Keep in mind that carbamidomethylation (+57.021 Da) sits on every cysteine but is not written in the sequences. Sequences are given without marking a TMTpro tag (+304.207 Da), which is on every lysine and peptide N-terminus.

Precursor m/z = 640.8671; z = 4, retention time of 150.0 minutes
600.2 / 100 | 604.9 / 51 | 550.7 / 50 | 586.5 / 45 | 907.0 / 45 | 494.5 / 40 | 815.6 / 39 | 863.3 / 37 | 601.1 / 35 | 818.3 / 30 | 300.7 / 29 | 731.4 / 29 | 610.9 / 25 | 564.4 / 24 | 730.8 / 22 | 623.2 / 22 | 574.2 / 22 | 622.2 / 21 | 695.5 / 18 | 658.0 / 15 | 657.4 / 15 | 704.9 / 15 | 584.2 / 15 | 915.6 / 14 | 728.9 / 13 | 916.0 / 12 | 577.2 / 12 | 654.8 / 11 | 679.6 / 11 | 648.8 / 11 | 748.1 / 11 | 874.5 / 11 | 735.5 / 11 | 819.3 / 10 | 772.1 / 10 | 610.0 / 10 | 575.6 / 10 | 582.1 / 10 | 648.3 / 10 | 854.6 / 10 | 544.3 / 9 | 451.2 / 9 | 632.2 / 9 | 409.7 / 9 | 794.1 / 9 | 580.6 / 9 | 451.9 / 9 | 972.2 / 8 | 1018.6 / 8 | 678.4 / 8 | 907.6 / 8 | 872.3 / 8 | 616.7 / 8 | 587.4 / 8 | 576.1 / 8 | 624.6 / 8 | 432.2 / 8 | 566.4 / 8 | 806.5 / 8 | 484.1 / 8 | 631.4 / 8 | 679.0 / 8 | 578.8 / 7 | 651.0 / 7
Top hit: LSAAGIGLLAAATQSLSMPASLGR
P(correct): 0.99
PTMs: only the fixed ones
Bond coverage: 10 of 23
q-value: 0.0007
Peptide ends: one end was not made by the enzyme
Residues whose order the peaks leave open: L1-G7, T13-Q14, P19-A20, S21-R24
Interpreted peaks: 300.7 is y6(2+); 432.2 is y4; 586.5 is b10(2+); 600.2 is y6; 601.1 is y6 M+1; 624.6 is y12(2+); 651.0 is y13-18(2+); 657.4 is b12(2+); 695.5 is y14(2+); 730.8 is y15(2+); 731.4 is y7; 772.1 is b14(2+); 806.5 is b15-18(2+); 815.6 is b15(2+); 818.3 is y8; 819.3 is y8 M+1; 872.3 is b16(2+) or y18(2+); 874.5 is b7; 915.6 is b17(2+); 972.2 is b18-18(2+); 1018.6 is y10

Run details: This one is from Mus musculus. Recorded for this sample: material: retina; mixed conditions: nine mouse strains at 4, 12 and 18 months, both sexes, plus pooled carrier channel. The sample was digested using trypsin. Which instrument and fragmentation? Orbitrap Eclipse and CID. Fragment masses are of low resolution, good to about 0.5 m/z.